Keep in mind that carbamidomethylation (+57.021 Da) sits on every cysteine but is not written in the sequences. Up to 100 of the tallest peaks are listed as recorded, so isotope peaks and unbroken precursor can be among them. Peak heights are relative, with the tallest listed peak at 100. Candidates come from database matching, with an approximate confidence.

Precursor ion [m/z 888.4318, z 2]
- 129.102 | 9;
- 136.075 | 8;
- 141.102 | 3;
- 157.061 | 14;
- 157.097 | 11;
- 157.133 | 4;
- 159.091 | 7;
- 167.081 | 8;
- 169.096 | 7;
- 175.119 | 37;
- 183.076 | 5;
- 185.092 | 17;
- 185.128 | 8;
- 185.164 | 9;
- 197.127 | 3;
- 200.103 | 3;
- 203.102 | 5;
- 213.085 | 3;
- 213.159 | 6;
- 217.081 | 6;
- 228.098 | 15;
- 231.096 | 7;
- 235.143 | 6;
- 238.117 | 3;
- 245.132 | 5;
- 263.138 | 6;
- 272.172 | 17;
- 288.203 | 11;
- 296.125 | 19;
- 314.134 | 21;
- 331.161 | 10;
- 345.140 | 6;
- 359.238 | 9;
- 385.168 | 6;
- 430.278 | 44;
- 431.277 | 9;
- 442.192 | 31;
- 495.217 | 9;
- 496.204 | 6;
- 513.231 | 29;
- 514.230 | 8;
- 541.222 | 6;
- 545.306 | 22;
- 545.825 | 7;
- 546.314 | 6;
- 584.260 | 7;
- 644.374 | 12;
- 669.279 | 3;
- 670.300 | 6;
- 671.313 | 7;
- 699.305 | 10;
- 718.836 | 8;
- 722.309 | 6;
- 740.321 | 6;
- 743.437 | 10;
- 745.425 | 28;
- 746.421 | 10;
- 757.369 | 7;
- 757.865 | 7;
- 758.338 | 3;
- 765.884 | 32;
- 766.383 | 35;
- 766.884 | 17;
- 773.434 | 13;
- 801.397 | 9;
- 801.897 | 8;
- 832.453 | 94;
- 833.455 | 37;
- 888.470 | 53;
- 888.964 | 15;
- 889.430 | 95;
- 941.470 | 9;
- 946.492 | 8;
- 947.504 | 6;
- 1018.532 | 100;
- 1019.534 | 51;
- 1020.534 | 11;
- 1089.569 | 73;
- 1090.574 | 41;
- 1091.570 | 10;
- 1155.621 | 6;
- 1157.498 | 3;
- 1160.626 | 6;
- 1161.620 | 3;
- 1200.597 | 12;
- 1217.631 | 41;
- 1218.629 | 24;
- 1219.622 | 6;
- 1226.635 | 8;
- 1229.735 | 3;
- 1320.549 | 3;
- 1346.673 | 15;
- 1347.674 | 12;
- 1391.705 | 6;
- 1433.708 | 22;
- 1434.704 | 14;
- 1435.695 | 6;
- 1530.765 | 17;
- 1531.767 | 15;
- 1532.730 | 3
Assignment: SSAPSEQAWSTVDAALR
Confidence: high, 99%
Modifications: none
Chemical formula: C75H118N22O28
Theoretical neutral mass: 1774.8486 Da
Error: +0.3 ppm
Share of listed intensity explained: 72%
Bond coverage: 15 of 16
Taxon: Frankia alni
Precursor neutral mass: 1774.849 Da
Cleavage: one end was not made by the enzyme
Ion assignments: {"175.119": "y1 +R", "288.203": "y2 +L", "359.238": "y3 +A", "430.278": "y4 +A", "545.306": "y5 +D", "644.374": "y6 +V", "745.425": "y7 +T", "832.453": "y8 +S", "1018.532": "y9 +W", "1089.569": "y10 +A", "1217.631": "y11 +Q", "1346.673": "y12 +E", "1433.708": "y13 +S", "1530.765": "y14 +P", "765.884": "y14^2", "801.397": "y15^2 +A", "758.338": "b8", "1200.597": "y11-17", "757.369": "y14-17^2", "157.061": "b2-18", "228.098": "b3-18", "541.222": "b6-18", "669.279": "b7-18", "740.321": "b8-18", "141.102": "AP-28 internal", "157.097": "PS-28 internal", "157.133": "AL-28 internal", "167.081": "PS-18 internal", "169.096": "AP internal", "185.092": "PS internal", "185.128": "AL internal", "200.103": "QA internal", "217.081": "SE internal", "296.125": "PSE-18 internal", "314.134": "PSE internal", "345.140": "SEQ internal", "442.192": "PSEQ internal", "513.231": "PSEQA internal", "159.091": "imm. W", "431.277": "y4 isotope", "514.230": "PSEQA internal isotope", "546.314": "y5 isotope", "746.421": "y7 isotope", "757.865": "y14-17^2 isotope", "766.383": "y14^2 isotope", "766.884": "y14^2 2nd isotope", "801.897": "y15^2 isotope", "833.455": "y8 isotope", "1019.534": "y9 isotope", "1020.534": "y9 2nd isotope", "1090.574": "y10 isotope", "1091.570": "y10 2nd isotope", "1218.629": "y11 isotope", "1219.622": "y11 2nd isotope", "1347.674": "y12 isotope", "1434.704": "y13 isotope", "1531.767": "y14 isotope"}

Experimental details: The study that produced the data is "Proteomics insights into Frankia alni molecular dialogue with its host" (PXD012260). The material is from Frankia alni ACN14a. Recorded for this sample: strain: ACN14a. Cleaved with trypsin. Spectrometer: Q Exactive.